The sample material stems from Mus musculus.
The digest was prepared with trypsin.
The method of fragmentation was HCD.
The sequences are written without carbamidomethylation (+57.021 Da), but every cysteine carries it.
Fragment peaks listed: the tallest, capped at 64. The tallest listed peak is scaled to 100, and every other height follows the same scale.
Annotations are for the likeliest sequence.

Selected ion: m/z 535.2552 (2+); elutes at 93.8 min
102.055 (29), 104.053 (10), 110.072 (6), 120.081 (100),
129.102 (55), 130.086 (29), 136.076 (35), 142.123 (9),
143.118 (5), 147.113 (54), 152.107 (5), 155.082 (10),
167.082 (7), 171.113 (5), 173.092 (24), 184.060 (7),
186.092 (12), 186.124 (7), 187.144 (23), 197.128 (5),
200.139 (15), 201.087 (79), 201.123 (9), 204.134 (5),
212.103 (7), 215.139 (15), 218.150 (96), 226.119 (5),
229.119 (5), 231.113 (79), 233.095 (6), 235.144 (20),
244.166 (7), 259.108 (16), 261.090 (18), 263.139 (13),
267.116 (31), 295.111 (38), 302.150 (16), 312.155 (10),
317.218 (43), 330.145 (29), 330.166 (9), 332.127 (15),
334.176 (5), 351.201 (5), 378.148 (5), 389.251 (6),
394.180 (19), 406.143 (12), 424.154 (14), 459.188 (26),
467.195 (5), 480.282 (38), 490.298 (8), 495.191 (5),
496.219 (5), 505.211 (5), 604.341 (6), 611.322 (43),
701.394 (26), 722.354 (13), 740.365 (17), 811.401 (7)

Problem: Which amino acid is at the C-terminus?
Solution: Lysine (K).

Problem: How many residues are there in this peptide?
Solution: 9 amino acid residues.

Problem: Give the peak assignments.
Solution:
147.113	y1 +K
218.150	y2 +A
317.218	y3 +V
480.282	y4 +Y
611.322	y5 +M
740.365	y6 +E
811.401	y7 +A
259.108	b2 +[-17.0265]-QF
330.145	b3 +A
459.188	b4 +E
129.102	y1-H2O
130.086	y1-NH3
200.139	y2-H2O
201.123	y2-NH3
722.354	y6-H2O
231.113	a2
302.150	a3
143.118	int VA-CO
171.113	int VA
173.092	int AE-CO
201.087	int AE
233.095	int EM-CO
235.144	int YV-CO
261.090	int EM
263.139	int YV
267.116	int MY-CO
295.111	int MY
332.127	int AEM
334.176	int YVA
394.180	int MYV
406.143	int EMY-H2O
424.154	int EMY
495.191	int AEMY
102.055	imm. E
104.053	imm. M
120.081	imm. F
136.076	imm. Y

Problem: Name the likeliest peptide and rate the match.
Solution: [-17.0265]-QFAEMYVAK 99%

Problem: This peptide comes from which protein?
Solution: Elongation factor 2 (Eef2, P58252), residues 227 to 235.

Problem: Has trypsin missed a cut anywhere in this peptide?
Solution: The peptide contains none.

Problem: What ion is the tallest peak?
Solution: That's imm. F at m/z 120.081, in other words the immonium ion of phenylalanine.

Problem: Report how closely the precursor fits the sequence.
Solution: m/z (calc) = 535.2548; error = +0.8 ppm.